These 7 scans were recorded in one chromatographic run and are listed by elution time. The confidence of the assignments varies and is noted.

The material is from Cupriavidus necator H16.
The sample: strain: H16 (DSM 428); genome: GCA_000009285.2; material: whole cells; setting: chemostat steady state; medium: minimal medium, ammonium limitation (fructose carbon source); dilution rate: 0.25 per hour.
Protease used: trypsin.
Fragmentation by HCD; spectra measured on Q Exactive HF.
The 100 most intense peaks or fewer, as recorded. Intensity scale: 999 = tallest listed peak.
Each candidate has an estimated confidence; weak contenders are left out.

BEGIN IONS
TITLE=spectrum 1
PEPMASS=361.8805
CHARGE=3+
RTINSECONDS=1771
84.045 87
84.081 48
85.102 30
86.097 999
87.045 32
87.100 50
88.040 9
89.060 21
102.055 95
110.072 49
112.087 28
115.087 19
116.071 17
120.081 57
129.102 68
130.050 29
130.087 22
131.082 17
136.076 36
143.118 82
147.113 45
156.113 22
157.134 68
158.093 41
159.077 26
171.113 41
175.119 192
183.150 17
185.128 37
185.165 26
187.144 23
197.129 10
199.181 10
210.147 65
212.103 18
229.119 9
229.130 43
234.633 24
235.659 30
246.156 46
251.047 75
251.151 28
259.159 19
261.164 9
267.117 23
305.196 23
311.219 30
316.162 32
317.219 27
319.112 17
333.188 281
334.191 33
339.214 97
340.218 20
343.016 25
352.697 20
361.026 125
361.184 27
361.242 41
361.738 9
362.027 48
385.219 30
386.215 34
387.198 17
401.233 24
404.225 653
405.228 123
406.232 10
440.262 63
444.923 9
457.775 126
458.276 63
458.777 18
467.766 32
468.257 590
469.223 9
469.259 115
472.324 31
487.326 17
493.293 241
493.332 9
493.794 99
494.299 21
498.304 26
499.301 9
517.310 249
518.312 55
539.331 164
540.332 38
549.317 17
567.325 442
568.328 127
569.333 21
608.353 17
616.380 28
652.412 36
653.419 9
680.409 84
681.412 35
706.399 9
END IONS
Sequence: (+26.02)-RGVEVLASAR (confidence 0.85)
PTMs: an acetaldehyde adduct on the N-terminus
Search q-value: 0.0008
Protein: Glutathione S-transferase (H16_A1090, Q0KCP0)
Position in protein: 200-209
Order not fixed by the main ion series: R1-V3
Ion assignments: 84.045 = imm(E-H2O) | 86.097 = imm(L/I) | 87.100 = imm(L/I) M+1 | 102.055 = imm(E) | 112.087 = imm(R-NH3) | 131.082 = internal AS-CO | 157.134 = internal LA-CO | 158.093 = y(1)-NH3 | 159.077 = internal AS | 175.119 = y(1) | 185.128 = internal LA | 229.119 = internal VE | 229.130 = y(2)-NH3 | 234.633 = b(4)++ | 246.156 = y(2) | 259.159 = y(5)++ | 311.219 = a(3) | 316.162 = y(3)-NH3 | 333.188 = y(3) | 334.191 = y(3) M+1 | 339.214 = b(3) | 340.218 = b(3) M+1 | 386.215 = y(4)-H2O | 387.198 = y(4)-NH3 | 404.225 = y(4) | 405.228 = y(4) M+1 | 406.232 = y(4) M+2 | 440.262 = a(4) | 468.257 = b(4) | 469.259 = b(4) M+1 | 499.301 = y(5)-H2O | 517.310 = y(5) | 518.312 = y(5) M+1 | 539.331 = a(5) | 540.332 = a(5) M+1 | 549.317 = b(5)-H2O | 567.325 = b(5) | 568.328 = b(5) M+1 | 569.333 = b(5) M+2 | 616.380 = y(6) | 652.412 = a(6) | 653.419 = a(6) M+1 | 680.409 = b(6) | 681.412 = b(6) M+1

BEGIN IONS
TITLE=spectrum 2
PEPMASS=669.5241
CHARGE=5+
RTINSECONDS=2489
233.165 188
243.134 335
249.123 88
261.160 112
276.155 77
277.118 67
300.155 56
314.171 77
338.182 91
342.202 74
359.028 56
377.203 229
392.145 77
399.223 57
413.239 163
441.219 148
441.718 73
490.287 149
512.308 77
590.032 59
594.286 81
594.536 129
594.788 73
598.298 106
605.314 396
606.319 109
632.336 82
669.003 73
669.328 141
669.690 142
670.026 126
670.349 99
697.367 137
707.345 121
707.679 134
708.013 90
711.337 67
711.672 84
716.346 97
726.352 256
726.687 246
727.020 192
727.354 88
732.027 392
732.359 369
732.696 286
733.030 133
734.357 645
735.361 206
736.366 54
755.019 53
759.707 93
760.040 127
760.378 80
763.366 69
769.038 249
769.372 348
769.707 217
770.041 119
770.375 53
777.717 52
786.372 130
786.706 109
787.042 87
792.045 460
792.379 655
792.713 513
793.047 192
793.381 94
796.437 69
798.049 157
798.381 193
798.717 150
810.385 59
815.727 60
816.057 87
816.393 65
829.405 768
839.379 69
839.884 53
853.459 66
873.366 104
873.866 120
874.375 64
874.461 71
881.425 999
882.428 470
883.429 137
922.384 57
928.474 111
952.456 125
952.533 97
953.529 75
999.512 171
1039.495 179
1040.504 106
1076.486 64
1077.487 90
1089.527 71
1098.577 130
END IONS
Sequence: LEAFHVVGVKPGFNNHEEN(+0.98)GQSAFEDITEK (confidence 0.75) / LEAFHVVGVKPGFN(+0.98)NHEENGQSAFEDITEK (confidence 0.10) / LEAFHVVGVKPGFNN(+0.98)HEENGQSAFEDITEK (confidence 0.05)
Protein: Alkyl hydroperoxide reductase C (H16_A1460, Q0KBM6)
Position in protein: 8-37
Ion assignments (first sequence): 243.134 = b(2) | 249.123 = internal FE-CO | 276.155 = y(2) | 277.118 = internal FE | 314.171 = b(3) | 377.203 = y(3) | 392.145 = internal FED | 441.219 = y(7)++ | 441.718 = y(7)++ M+1 | 490.287 = y(4) | 598.298 = b(5) | 605.314 = y(5) | 606.319 = y(5) M+1 | 697.367 = b(6) | 707.345 = b(19)+++ | 707.679 = b(19)+++ M+1 | 708.013 = b(19)+++ M+2 | 716.346 = y(6)-H2O | 726.352 = b(20)+++ | 726.687 = b(20)+++ M+1 | 727.020 = b(20)+++ M+2 | 727.354 = b(20)+++ M+3 | 734.357 = y(6) | 735.361 = y(6) M+1 | 736.366 = y(6) M+2 | 769.038 = b(21)+++ | 769.372 = b(21)+++ M+1 | 769.707 = b(21)+++ M+2 | 770.041 = b(21)+++ M+3 | 796.437 = b(7) | 798.049 = b(22)+++ | 798.381 = b(22)+++ M+1 | 798.717 = b(22)+++ M+2 | 853.459 = b(8) | 881.425 = y(7) | 882.428 = y(7) M+1 | 883.429 = y(7) M+2 | 952.456 = y(8) | 952.533 = b(9) | 953.529 = b(9) M+1 | 1039.495 = y(9) | 1040.504 = y(9) M+1

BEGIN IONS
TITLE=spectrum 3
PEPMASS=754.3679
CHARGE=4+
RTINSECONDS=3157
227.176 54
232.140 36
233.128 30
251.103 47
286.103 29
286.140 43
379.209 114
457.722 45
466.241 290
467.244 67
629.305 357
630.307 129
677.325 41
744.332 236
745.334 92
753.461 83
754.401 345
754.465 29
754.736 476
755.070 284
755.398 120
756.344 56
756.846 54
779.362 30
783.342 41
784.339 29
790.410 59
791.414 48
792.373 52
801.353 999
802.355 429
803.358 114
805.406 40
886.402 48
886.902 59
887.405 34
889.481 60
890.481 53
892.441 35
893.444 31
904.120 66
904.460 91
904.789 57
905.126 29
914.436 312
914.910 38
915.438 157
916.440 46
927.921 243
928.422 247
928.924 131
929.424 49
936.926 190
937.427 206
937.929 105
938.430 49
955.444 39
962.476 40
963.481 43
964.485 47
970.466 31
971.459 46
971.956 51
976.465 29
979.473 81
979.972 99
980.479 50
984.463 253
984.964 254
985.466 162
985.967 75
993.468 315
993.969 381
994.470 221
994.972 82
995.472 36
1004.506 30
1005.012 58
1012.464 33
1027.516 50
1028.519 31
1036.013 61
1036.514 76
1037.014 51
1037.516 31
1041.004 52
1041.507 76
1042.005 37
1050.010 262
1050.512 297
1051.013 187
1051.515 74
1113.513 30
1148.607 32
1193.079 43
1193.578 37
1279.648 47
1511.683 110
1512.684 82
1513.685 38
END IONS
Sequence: KIYEEEYGTFGGHPYTLLIGDYSFGR with an M+2 precursor (confidence 0.99)
PTMs: none
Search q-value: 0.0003
Protein: Type VI secretion system contractile sheath large subunit (tssC, Q0JYF9)
Position in protein: 153-178
Order not fixed by the main ion series: K1-E6, F10-H13, P14-Y15, G25-R26
Ion assignments: 227.176 = internal LL | 232.140 = y(2) | 251.103 = internal YS | 286.140 = internal IGD | 379.209 = y(3) | 457.722 = y(8)++ | 466.241 = y(4) | 467.244 = y(4) M+1 | 629.305 = y(5) | 630.307 = y(5) M+1 | 744.332 = y(6) | 745.334 = y(6) M+1 | 756.344 = b(13)++ | 756.846 = b(13)++ M+1 | 783.342 = y(7)-H2O | 784.339 = y(7)-H2O M+1 | 792.373 = b(6) | 801.353 = y(7) | 802.355 = y(7) M+1 | 803.358 = y(7) M+2 | 886.402 = b(15)++ | 886.902 = b(15)++ M+1 | 887.405 = b(15)++ M+2 | 914.436 = y(8) | 915.438 = y(8) M+1 | 916.440 = y(8) M+2 | 927.921 = b(16)-H2O++ | 928.422 = b(16)-H2O++ M+1 | 928.924 = b(16)-H2O++ M+2 | 929.424 = b(16)-H2O++ M+3 | 936.926 = b(16)++ | 937.427 = b(16)++ M+1 | 937.929 = b(16)++ M+2 | 938.430 = b(16)++ M+3 | 955.444 = b(7) | 984.463 = b(17)-H2O++ | 984.964 = b(17)-H2O++ M+1 | 985.466 = b(17)-H2O++ M+2 | 985.967 = b(17)-H2O++ M+3 | 993.468 = b(17)++ | 993.969 = b(17)++ M+1 | 994.470 = b(17)++ M+2 | 994.972 = b(17)++ M+3 | 1012.464 = b(8) | 1027.516 = y(9) | 1028.519 = y(9) M+1 | 1041.004 = b(18)-H2O++ | 1041.507 = b(18)-NH3++ | 1042.005 = b(18)-NH3++ M+1 | 1050.010 = b(18)++ | 1050.512 = b(18)++ M+1 | 1051.013 = b(18)++ M+2 | 1051.515 = b(18)++ M+3 | 1113.513 = b(9) | 1511.683 = b(13) | 1512.684 = b(13) M+1 | 1513.685 = b(13) M+2

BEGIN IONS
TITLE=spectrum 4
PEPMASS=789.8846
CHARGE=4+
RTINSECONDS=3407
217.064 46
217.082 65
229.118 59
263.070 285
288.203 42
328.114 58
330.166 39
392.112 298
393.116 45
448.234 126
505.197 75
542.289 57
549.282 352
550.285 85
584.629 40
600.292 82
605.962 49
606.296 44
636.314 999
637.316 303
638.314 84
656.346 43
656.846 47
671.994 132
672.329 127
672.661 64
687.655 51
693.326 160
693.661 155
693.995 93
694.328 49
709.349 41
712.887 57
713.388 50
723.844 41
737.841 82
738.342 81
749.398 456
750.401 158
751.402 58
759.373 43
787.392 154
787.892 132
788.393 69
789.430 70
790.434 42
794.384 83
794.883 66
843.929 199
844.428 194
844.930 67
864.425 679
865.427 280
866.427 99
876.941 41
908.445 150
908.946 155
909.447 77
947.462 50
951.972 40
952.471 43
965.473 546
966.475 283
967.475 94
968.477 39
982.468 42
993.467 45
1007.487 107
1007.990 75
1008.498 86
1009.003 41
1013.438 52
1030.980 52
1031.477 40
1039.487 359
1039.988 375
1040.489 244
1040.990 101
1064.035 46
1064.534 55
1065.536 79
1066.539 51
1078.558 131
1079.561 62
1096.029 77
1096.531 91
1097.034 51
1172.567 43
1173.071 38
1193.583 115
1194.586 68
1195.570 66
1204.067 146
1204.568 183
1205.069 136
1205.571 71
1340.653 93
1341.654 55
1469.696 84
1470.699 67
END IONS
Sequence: M(+15.99)DELGVTNHPNLHLVEFDLTDLSTC(+57.02)IR with an M+1 precursor (confidence 0.99)
PTMs: oxidation on M1 and carbamidomethylation on C25
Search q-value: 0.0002
Protein: GDP-mannose 4,6-dehydratase (gmd, Q0K7P5)
Position in protein: 45-71
Order not fixed by the main ion series: M1-D2, G5-H9, P10-H13, I26-R27
Ion assignments: 217.082 = internal TD | 229.118 = internal VE | 263.070 = b(2) | 288.203 = y(2) | 328.114 = b(3)-CH4SO | 330.166 = internal DLT | 392.112 = b(3) | 393.116 = b(3) M+1 | 448.234 = y(3) | 505.197 = b(4) | 549.282 = y(4) | 550.285 = y(4) M+1 | 605.962 = b(16)+++ | 606.296 = b(16)+++ M+1 | 636.314 = y(5) | 637.316 = y(5) M+1 | 638.314 = y(5) M+2 | 693.326 = b(18)+++ | 693.661 = b(18)+++ M+1 | 693.995 = b(18)+++ M+2 | 694.328 = b(18)+++ M+3 | 737.841 = b(13)++ | 738.342 = b(13)++ M+1 | 749.398 = y(6) | 750.401 = y(6) M+1 | 751.402 = y(6) M+2 | 794.384 = b(14)++ | 794.883 = b(14)++ M+1 | 864.425 = y(7) | 865.427 = y(7) M+1 | 866.427 = y(7) M+2 | 908.445 = b(16)++ | 908.946 = b(16)++ M+1 | 909.447 = b(16)++ M+2 | 947.462 = y(8)-H2O | 965.473 = y(8) | 966.475 = y(8) M+1 | 967.475 = y(8) M+2 | 968.477 = y(8) M+3 | 1013.438 = b(9) | 1030.980 = b(18)-NH3++ | 1031.477 = b(18)-NH3++ M+1 | 1039.487 = b(18)++ | 1039.988 = b(18)++ M+1 | 1040.489 = b(18)++ M+2 | 1040.990 = b(18)++ M+3 | 1078.558 = y(9) | 1079.561 = y(9) M+1 | 1096.029 = b(19)++ | 1096.531 = b(19)++ M+1 | 1097.034 = b(19)++ M+2 | 1193.583 = y(10) | 1194.586 = y(10) M+1 | 1204.067 = b(21)++ | 1204.568 = b(21)++ M+1 | 1205.069 = b(21)++ M+2 | 1205.571 = b(21)++ M+3 | 1340.653 = y(11) | 1341.654 = y(11) M+1 | 1469.696 = y(12) | 1470.699 = y(12) M+1

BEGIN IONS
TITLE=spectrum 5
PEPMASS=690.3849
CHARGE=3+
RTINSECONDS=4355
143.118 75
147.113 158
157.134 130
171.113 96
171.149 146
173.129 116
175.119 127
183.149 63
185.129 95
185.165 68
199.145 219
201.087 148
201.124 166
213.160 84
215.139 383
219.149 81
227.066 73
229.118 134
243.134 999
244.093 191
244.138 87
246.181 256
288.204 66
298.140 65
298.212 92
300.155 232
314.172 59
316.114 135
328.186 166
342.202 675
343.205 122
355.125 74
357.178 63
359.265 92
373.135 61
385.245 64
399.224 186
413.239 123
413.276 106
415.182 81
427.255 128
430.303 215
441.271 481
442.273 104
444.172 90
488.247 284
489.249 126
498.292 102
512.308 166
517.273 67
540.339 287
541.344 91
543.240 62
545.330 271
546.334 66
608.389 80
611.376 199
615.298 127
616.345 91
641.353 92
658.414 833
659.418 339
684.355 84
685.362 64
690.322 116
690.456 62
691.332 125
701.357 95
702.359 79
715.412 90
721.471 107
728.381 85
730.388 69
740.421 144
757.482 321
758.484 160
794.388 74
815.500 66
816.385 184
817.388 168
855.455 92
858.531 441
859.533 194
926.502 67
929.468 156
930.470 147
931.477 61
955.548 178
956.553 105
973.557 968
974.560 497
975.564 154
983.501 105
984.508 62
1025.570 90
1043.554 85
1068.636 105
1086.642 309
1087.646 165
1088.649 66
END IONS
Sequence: IEVVVAEN(+0.98)QLDTVLDAIVK (confidence 0.95)
PTMs: deamidation on N8
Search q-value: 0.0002
Protein: Nitrogen regulatory protein PII (glnK, Q0KDM3)
Position in protein: 61-79
Order not fixed by the main ion series: I1-E2, N8-Q9
Ion assignments: 143.118 = internal VA-CO | 147.113 = y(1) | 157.134 = internal AI-CO | 171.113 = internal VA | 171.149 = internal VV-CO | 173.129 = internal TV-CO | 185.129 = internal AI | 185.165 = internal VL-CO | 199.145 = internal VV | 201.087 = internal AE | 201.124 = internal TV | 213.160 = internal VL | 215.139 = a(2) | 229.118 = internal EV | 243.134 = b(2) | 244.093 = internal N(+0.98)Q | 244.138 = b(2) M+1 | 246.181 = y(2) | 298.212 = internal VVV | 300.155 = internal VAE | 316.114 = internal AEN(+0.98) | 328.186 = internal EVV | 342.202 = b(3) | 343.205 = b(3) M+1 | 355.125 = internal EN(+0.98)Q-H2O | 357.178 = internal N(+0.98)QL | 359.265 = y(3) | 373.135 = internal EN(+0.98)Q | 399.224 = internal VVAE | 413.239 = internal LDAI | 413.276 = y(4)-NH3 | 415.182 = internal VAEN(+0.98) | 427.255 = internal EVVV | 430.303 = y(4) | 441.271 = b(4) | 442.273 = b(4) M+1 | 444.172 = internal AEN(+0.98)Q | 540.339 = b(5) | 541.344 = b(5) M+1 | 545.330 = y(5) | 546.334 = y(5) M+1 | 611.376 = b(6) | 658.414 = y(6) | 659.418 = y(6) M+1 | 740.421 = b(7) | 757.482 = y(7) | 758.484 = y(7) M+1 | 858.531 = y(8) | 859.533 = y(8) M+1 | 955.548 = y(9)-H2O | 956.553 = y(9)-H2O M+1 | 973.557 = y(9) | 974.560 = y(9) M+1 | 975.564 = y(9) M+2 | 983.501 = b(9) | 984.508 = b(9) M+1 | 1068.636 = y(10)-H2O | 1086.642 = y(10) | 1087.646 = y(10) M+1 | 1088.649 = y(10) M+2

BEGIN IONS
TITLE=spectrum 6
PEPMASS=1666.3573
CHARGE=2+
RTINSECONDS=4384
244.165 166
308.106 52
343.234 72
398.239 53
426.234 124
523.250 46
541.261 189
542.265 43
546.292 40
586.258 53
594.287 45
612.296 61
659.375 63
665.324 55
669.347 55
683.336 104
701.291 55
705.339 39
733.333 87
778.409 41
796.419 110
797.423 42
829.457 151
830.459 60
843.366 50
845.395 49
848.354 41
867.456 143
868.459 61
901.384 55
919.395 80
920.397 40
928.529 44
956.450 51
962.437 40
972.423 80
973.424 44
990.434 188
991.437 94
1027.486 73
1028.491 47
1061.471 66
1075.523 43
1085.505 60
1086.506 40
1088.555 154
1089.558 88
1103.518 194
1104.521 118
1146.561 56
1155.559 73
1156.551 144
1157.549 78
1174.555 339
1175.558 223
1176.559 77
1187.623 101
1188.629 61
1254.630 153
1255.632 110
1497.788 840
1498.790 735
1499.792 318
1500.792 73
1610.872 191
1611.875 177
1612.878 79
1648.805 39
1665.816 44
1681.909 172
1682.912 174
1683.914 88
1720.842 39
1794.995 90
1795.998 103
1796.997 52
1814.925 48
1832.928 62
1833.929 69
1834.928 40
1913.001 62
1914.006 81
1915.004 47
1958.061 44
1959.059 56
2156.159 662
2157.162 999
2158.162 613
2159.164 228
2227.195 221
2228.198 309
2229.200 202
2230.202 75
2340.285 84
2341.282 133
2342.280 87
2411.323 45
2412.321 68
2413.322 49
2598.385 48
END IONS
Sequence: FC(+57.02)PTGGIDAALAPTYLALPNVVC(+57.02)VGGSWVVPK with an M+2 precursor (confidence 0.99)
PTMs: carbamidomethylation on C2 and carbamidomethylation on C23
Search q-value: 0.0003
Protein: 2-dehydro-3-deoxy-phosphogluconate aldolase (eda, Q0K1X1)
Position in protein: 158-189
Order not fixed by the main ion series: F1-C2, P3-I7, P13-T14, P19-V21, G25-V29, P31-K32
Ion assignments: 244.165 = y(2) | 308.106 = b(2) | 343.234 = y(3) | 426.234 = internal PTGGI | 541.261 = internal PTGGID | 542.265 = internal PTGGID M+1 | 546.292 = internal PTYLA | 659.375 = internal PTYLAL | 705.339 = a(7) | 733.333 = b(7) | 829.457 = y(8) | 830.459 = y(8) M+1 | 848.354 = b(8) | 901.384 = b(9)-H2O | 919.395 = b(9) | 920.397 = b(9) M+1 | 928.529 = y(9) | 962.437 = a(10) | 972.423 = b(10)-H2O | 973.424 = b(10)-H2O M+1 | 990.434 = b(10) | 991.437 = b(10) M+1 | 1075.523 = a(11) | 1085.505 = b(11)-H2O | 1086.506 = b(11)-H2O M+1 | 1088.555 = y(10) | 1089.558 = y(10) M+1 | 1103.518 = b(11) | 1104.521 = b(11) M+1 | 1146.561 = a(12) | 1156.551 = b(12)-H2O | 1157.549 = b(12)-H2O M+1 | 1174.555 = b(12) | 1175.558 = b(12) M+1 | 1176.559 = b(12) M+2 | 1187.623 = y(11) | 1188.629 = y(11) M+1 | 1497.788 = y(14) | 1498.790 = y(14) M+1 | 1499.792 = y(14) M+2 | 1500.792 = y(14) M+3 | 1610.872 = y(15) | 1611.875 = y(15) M+1 | 1612.878 = y(15) M+2 | 1648.805 = b(16) | 1681.909 = y(16) | 1682.912 = y(16) M+1 | 1683.914 = y(16) M+2 | 1794.995 = y(17) | 1795.998 = y(17) M+1 | 1796.997 = y(17) M+2 | 1814.925 = b(18)-H2O | 1832.928 = b(18) | 1833.929 = b(18) M+1 | 1834.928 = b(18) M+2 | 1958.061 = y(18) | 1959.059 = y(18) M+1 | 2156.159 = y(20) | 2157.162 = y(20) M+1 | 2158.162 = y(20) M+2 | 2159.164 = y(20) M+3 | 2227.195 = y(21) | 2228.198 = y(21) M+1 | 2229.200 = y(21) M+2 | 2230.202 = y(21) M+3 | 2340.285 = y(22) | 2341.282 = y(22) M+1 | 2342.280 = y(22) M+2 | 2411.323 = y(23) | 2412.321 = y(23) M+1 | 2413.322 = y(23) M+2

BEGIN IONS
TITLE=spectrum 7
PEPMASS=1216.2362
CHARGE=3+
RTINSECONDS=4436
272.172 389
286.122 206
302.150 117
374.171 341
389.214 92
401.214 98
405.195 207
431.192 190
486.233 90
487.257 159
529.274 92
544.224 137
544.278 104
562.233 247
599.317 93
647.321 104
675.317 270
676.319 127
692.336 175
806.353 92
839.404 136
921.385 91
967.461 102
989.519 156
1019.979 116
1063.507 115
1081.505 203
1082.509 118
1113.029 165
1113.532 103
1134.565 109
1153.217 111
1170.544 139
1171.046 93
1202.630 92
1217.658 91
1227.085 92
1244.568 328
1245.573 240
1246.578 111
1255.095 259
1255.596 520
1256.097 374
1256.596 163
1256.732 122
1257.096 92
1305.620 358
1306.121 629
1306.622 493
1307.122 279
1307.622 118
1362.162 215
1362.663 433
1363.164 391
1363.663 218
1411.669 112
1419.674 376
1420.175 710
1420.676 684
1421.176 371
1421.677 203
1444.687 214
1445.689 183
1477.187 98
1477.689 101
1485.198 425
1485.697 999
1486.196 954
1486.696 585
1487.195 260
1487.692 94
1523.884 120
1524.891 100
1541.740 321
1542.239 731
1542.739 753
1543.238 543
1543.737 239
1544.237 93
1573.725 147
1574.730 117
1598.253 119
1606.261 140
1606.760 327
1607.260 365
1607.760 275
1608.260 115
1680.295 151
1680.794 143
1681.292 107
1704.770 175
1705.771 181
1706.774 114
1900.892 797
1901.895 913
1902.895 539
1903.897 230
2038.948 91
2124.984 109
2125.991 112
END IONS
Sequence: MGPFELMDLTGLDVSHPVMESIYNQFYQEPR with an M+3 precursor (confidence 0.99)
PTMs: none
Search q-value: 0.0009
Protein: 3-hydroxyacyl-CoA dehydrogenase (paaH2, Q0KCM8)
Position in protein: 229-259
Order not fixed by the main ion series: M1-P3, L9-T10, G11-L12, D13-V14, P17-V18, S21-I22, P30-R31
Ion assignments: 272.172 = y(2) | 286.122 = b(3) | 302.150 = internal GPF | 374.171 = internal PFE | 401.214 = y(3) | 431.192 = internal GPFE | 487.257 = internal PFEL | 529.274 = y(4) | 544.224 = b(5)-H2O | 562.233 = b(5) | 647.321 = a(6) | 675.317 = b(6) | 676.319 = b(6) M+1 | 692.336 = y(5) | 806.353 = b(7) | 839.404 = y(6) | 921.385 = b(8) | 967.461 = y(7) | 1081.505 = y(8) | 1082.509 = y(8) M+1 | 1244.568 = y(9) | 1245.573 = y(9) M+1 | 1246.578 = y(9) M+2 | 1255.095 = y(21)++ | 1255.596 = y(21)++ M+1 | 1256.097 = y(21)++ M+2 | 1256.596 = y(21)++ M+3 | 1305.620 = b(12) | 1306.622 = b(12) M+1 | 1307.622 = b(12) M+2 | 1362.162 = y(23)++ | 1362.663 = y(23)++ M+1 | 1363.164 = y(23)++ M+2 | 1363.663 = y(23)++ M+3 | 1419.674 = y(24)++ | 1420.175 = y(24)++ M+1 | 1420.676 = y(24)++ M+2 | 1421.176 = y(24)++ M+3 | 1444.687 = y(11) | 1445.689 = y(11) M+1 | 1485.198 = y(25)++ | 1485.697 = y(25)++ M+1 | 1486.196 = y(25)++ M+2 | 1486.696 = y(25)++ M+3 | 1541.740 = y(26)++ | 1542.239 = y(26)++ M+1 | 1542.739 = y(26)++ M+2 | 1543.238 = y(26)++ M+3 | 1573.725 = y(12) | 1574.730 = y(12) M+1 | 1606.261 = y(27)++ | 1606.760 = b(15) | 1607.760 = b(15) M+1 | 1704.770 = y(13) | 1705.771 = y(13) M+1 | 1706.774 = y(13) M+2 | 1900.892 = y(15) | 1901.895 = y(15) M+1 | 1902.895 = y(15) M+2 | 1903.897 = y(15) M+3 | 2124.984 = y(17) | 2125.991 = y(17) M+1